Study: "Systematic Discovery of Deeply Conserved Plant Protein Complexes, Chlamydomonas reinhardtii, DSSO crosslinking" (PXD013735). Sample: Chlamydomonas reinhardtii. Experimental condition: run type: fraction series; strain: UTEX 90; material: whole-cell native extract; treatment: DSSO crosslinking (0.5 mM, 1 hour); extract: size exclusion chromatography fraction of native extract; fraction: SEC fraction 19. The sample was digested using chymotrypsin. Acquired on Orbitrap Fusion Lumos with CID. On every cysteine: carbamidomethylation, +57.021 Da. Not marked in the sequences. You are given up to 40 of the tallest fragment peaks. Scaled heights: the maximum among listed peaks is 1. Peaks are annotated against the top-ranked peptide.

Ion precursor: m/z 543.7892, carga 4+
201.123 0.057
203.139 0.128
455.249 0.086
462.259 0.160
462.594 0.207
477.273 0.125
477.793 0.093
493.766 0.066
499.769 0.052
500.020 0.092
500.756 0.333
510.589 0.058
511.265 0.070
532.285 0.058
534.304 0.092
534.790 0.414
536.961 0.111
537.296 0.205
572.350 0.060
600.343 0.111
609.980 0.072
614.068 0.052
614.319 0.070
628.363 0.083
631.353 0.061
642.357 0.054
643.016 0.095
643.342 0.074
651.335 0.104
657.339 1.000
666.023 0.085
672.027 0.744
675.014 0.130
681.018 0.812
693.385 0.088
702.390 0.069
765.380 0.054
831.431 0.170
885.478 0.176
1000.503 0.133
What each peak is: y2 at 203.139; b18+++ at 510.589; y6 at 572.350; b21+++ at 609.980; y14++ at 628.363; y22+++ at 643.016; b23+++ at 657.339; y23+++ at 672.027; b24+++ at 681.018; b18++ at 765.380
Candidates:
1. SASGADASKAAAAKAAAEAARAAAL (confidence 90%)
PTMs: none
Calculated mass: 2171.1295 Da
Mass error: -0.8 ppm
Matched intensity: 46%
Cleavage: one end was not made by the enzyme
Stretches of unproven order: S1-A2, G4-A11, A12-E18, A20-R21